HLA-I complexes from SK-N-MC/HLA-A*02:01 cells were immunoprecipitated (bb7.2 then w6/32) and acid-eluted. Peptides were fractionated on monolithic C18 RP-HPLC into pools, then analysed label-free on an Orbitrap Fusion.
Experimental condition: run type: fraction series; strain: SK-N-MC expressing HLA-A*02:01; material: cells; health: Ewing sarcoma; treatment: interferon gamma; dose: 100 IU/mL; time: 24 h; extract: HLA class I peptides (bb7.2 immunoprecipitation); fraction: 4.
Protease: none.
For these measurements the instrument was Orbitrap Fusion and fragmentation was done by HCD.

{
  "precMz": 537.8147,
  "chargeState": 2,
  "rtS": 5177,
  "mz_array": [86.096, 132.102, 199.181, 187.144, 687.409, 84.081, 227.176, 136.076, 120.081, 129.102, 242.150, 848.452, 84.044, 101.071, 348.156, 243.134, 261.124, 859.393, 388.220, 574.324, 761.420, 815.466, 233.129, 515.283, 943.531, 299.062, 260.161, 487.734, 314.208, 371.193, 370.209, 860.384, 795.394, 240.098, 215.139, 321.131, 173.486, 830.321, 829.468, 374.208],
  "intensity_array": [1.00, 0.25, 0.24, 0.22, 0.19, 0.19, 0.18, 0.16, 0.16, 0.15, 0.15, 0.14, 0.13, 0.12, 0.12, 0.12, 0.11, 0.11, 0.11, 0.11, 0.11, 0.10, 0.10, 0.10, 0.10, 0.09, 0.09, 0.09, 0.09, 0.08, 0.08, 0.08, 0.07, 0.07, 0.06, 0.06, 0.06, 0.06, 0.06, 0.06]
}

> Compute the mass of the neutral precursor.
1073.615 Da, the result of (m/z minus 1.00728) times 2.

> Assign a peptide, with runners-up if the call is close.
LISPYIQQL
Assignment confidence: firm

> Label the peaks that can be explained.
84.044 = Q-NH3 immonium, 86.096 = L/I immonium, 101.071 = Q immonium, 132.102 = y1, 136.076 = Y immonium, 199.181 = a2, 227.176 = b2, 233.129 = int PY-CO, 242.150 = y2-H2O, 243.134 = y2-NH3, 260.161 = y2, 261.124 = int PY, 314.208 = b3, 348.156 = int SPY, 370.209 = y3-H2O, 371.193 = y3-NH3, 374.208 = int PYI, 388.220 = y3, 574.324 = b5, 687.409 = b6, 761.420 = y6, 815.466 = b7, 848.452 = y7, 943.531 = b8

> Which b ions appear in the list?
b2, b3, b5, b6, b7 and b8.

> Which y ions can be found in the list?
y1, y2, y3, y6 and y7.